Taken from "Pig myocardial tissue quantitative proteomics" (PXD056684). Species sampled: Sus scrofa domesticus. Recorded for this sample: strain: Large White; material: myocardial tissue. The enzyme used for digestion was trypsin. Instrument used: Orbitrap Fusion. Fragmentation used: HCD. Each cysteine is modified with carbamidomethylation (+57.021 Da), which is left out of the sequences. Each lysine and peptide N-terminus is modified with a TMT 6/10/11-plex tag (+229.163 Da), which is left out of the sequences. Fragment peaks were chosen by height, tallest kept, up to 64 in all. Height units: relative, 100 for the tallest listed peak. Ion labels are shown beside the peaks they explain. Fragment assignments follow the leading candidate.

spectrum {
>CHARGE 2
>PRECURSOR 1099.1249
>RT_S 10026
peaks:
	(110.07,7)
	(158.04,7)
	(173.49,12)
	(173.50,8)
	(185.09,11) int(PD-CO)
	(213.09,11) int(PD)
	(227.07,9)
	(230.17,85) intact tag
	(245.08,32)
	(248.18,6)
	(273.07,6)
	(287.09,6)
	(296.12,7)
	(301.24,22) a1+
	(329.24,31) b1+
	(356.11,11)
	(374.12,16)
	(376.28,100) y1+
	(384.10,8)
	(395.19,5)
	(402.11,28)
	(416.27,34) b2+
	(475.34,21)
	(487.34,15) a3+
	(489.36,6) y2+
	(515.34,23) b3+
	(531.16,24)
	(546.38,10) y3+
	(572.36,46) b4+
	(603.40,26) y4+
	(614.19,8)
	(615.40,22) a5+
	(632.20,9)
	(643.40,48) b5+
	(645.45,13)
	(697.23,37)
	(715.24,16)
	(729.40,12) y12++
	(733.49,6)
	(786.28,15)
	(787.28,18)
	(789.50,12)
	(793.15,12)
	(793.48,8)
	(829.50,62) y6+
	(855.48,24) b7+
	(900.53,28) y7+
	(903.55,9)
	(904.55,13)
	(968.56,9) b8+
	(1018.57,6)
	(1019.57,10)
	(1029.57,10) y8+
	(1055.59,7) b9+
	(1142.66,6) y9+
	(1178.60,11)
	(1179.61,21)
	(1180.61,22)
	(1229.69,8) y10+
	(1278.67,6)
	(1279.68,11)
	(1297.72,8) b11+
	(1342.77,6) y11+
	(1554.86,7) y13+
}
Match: VSVGAPDLSLEAPEGGIK
Confidence: 99%
PTMs: only the fixed ones; Calculated mass: 2196.2407 Da; Precursor mass error: -2.5 ppm; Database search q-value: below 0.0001; Precursor neutral mass: 2196.235 Da